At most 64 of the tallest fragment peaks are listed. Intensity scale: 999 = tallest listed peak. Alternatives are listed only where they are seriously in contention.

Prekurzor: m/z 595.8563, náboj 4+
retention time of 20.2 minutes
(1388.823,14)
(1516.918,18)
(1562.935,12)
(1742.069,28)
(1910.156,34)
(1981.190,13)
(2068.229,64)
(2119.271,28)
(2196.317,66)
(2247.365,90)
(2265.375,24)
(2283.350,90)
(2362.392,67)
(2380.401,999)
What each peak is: 1388.823 [y13]; 1516.918 [y14]; 1742.069 [y16]; 1910.156 [y18]; 1981.190 [y19]; 2068.229 [y20]; 2196.317 [y21]; 2283.350 [y22]; 1562.935 [b16]; 2119.271 [b21]; 2247.365 [b22]; 2380.401 [p]
Best hit: PSKSAPAPKKGSKKAVTKAQKKD [confident]
Chemical formula: C104H186N32O31
Error: -0.0 ppm
Cleavages seen: 11 of 22
Measured neutral mass: 2379.396 Da

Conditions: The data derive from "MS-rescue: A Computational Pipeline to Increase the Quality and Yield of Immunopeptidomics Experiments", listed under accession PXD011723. Sample organism: Homo sapiens. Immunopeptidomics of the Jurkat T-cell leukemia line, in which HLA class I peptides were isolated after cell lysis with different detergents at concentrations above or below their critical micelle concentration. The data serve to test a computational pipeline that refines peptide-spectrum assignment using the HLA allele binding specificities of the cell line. Sample conditions: strain: Jurkat; material: cells; health: T-cell acute lymphoblastic leukemia; treatment: lysis with sodium deoxycholate; dose: 0.25% (w/v); extract: HLA class I immunoprecipitation (W6/32); fraction: pooled even fractions. The experiment did not involve protease digestion of the sample. The experiment used Orbitrap Fusion Lumos as its mass spectrometer.